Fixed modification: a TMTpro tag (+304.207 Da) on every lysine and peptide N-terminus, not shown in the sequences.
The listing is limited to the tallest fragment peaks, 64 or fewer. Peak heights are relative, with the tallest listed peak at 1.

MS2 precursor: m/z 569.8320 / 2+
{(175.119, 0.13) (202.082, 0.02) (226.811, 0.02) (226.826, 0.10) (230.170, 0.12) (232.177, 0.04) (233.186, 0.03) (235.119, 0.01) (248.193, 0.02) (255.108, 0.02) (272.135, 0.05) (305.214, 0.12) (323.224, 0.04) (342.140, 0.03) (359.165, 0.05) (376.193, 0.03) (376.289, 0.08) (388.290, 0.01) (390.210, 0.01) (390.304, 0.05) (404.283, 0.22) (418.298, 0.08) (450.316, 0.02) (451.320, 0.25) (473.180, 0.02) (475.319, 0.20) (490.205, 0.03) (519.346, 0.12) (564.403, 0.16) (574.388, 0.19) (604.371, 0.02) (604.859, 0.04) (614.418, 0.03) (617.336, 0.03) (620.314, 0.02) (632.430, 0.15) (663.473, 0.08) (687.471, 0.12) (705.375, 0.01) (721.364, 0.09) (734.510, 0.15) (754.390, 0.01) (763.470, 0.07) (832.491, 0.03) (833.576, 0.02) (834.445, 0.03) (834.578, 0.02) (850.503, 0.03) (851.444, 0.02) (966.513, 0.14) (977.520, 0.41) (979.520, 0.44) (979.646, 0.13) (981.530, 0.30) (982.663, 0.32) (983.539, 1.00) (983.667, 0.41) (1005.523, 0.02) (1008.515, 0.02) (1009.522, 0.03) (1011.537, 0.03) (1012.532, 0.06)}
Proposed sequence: LTLMSNR (90%)
Mods: only the fixed ones
Error: -0.5 ppm
Matched intensity: 17%
Backbone bonds with an ion: 6 of 6
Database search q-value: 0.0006
Order not fixed by the main ion series: none
Explained peaks: 175.119 (y1); 272.135 (y2-17); 305.214 (cleaved tag); 359.165 (y3-17); 376.193 (y3); 390.304 (a1); 418.298 (b1); 490.205 (y4-17); 519.346 (b2); 614.418 (b3-18); 620.314 (y5); 632.430 (b3); 721.364 (y6); 763.470 (b4); 832.491 (b5-18); 850.503 (b5)

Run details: Digestion of the proteins employed trypsin. Mass spectrometer used: Orbitrap Fusion Lumos.